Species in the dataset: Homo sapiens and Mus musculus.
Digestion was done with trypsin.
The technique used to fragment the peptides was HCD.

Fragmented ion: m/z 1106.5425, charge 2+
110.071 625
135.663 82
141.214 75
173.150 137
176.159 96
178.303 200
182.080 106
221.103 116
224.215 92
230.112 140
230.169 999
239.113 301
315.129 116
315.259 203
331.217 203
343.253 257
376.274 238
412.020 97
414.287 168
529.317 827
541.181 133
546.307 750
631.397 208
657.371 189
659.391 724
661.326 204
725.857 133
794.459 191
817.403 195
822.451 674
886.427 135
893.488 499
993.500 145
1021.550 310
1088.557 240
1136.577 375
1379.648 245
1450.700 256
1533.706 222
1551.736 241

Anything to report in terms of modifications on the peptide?
Yes, the peptide carries a TMT 6/10/11-plex tag on the N-terminus.

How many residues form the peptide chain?
Its length is 17 residues.

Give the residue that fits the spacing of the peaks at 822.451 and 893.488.
Here the gap is 71.037, a match for alanine (A) with its residue mass of 71.037.

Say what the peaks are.
y1 = 182.080, y5 = 661.326, b1 = 331.217, b3 = 546.307, b4 = 659.391, b5 = 822.451, b6 = 893.488, b7 = 1021.550, b8 = 1136.577, b10 = 1379.648, b11 = 1450.700, b12 = 1551.736, b14-H2O²⁺ = 886.427, a4 = 631.397, a5 = 794.459, int TH-H2O = 221.103, int TQ = 230.112, int TH = 239.113, int AQD = 315.129, imm. H = 110.071, tag ion = 230.169

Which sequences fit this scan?
[TMT6plex]-TSQIYAQDENATHTQLY
Conf.: firm

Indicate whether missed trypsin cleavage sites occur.
Zero.

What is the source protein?
E1A-binding protein p400 (EP400, Q96L91, Homo sapiens), residues 2445 to 2461; number of other genes with the same peptide: 1.

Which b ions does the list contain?
b1, b3, b4, b5, b6, b7, b8, b10, b11 and b12.

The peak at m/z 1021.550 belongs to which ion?
The peak at m/z 1021.550 is b7: the first 7 residues (TSQIYAQ), charge 1+.